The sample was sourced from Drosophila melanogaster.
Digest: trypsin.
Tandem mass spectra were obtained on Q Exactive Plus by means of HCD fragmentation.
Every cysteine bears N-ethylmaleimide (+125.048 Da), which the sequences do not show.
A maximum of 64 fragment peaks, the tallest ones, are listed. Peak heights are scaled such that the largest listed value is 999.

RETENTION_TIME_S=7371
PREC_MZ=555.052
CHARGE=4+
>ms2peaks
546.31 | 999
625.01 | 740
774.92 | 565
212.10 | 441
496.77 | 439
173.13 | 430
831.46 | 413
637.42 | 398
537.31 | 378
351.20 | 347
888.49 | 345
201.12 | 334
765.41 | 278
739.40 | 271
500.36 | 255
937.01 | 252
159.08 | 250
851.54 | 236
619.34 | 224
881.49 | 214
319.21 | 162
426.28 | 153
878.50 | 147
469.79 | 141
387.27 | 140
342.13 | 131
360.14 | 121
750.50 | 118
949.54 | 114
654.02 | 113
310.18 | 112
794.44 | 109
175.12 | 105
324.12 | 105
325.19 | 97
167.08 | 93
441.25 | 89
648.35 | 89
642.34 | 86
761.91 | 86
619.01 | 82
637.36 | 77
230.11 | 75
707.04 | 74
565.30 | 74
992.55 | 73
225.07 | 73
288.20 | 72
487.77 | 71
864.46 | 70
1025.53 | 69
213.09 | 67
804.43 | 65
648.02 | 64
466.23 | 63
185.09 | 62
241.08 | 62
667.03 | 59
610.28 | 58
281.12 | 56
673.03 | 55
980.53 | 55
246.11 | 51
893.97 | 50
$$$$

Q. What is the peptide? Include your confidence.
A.
* VTGSPNLATLRDPTTKVDFGK [99%]

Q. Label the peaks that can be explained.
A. 159.08 = TG internal; 167.08 = SP-18 internal; 173.13 = a2; 185.09 = SP internal; 201.12 = b2; 212.10 = PN internal; 213.09 = DP internal; 246.11 = TGS internal; 325.19 = PNL internal; 351.20 = y3; 466.23 = y4; 487.77 = y9-18^2; 496.77 = y9^2; 565.30 = y5; 625.01 = y17^3; 642.34 = PTTKVD internal; 654.02 = y18^3; 673.03 = y19^3; 739.40 = y13^2; 774.92 = y14^2; 794.44 = y7; 831.46 = y15^2; 888.49 = y16^2; 937.01 = y17^2; 980.53 = y18^2; 992.55 = y9

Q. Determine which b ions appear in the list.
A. b2.

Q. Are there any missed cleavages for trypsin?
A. 2 (after R11 and K16).